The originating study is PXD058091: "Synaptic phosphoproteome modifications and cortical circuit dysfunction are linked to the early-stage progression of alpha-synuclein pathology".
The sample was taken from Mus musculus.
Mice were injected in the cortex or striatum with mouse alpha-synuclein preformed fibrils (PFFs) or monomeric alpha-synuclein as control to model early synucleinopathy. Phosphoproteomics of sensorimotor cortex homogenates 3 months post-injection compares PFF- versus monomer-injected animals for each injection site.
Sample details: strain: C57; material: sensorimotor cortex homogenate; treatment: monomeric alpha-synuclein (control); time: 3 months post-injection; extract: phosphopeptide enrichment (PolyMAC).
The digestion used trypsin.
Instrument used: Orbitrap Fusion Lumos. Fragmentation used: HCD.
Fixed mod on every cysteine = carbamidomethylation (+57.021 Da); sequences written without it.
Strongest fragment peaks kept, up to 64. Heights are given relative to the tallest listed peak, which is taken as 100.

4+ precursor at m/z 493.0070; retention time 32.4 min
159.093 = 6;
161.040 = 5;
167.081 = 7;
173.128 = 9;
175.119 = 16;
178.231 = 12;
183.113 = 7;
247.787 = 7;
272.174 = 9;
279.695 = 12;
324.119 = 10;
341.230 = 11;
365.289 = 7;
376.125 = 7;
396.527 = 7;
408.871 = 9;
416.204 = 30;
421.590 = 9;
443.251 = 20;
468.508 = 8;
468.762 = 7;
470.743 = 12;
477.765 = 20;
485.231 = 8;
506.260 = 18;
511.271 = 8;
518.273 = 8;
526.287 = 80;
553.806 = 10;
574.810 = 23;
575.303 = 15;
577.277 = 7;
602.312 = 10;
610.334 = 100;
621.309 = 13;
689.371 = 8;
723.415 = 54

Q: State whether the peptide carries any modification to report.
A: Yes. Modification list: phosphorylation on S10.

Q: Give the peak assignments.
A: 175.119: y1 +R; 279.695: y4++ +VKR; 443.251: y7++ +PDD; 416.204: y10+++ +PPS[Phospho]; 341.230: b3 +ALR; 610.334: b6 +PGD; 723.415: b7 +L; 477.765: y8-H3PO4++; 526.287: y9-H3PO4++; 574.810: y10-H3PO4++; 468.508: parent-H3PO4++++; 468.762: parent-H3PO4++++ M+1

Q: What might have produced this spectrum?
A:
  ALRPGDLPPS[Phospho]PDDVKRR	99%

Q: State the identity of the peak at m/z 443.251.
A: It is y7++ at m/z 443.251: the last 7 residues (PDDVKRR), charge 2+.

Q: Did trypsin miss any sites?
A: The peptide has 2, after K15 and R16.

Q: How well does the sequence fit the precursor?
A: The m/z should be 493.0058 in theory, so the error is +2.4 ppm.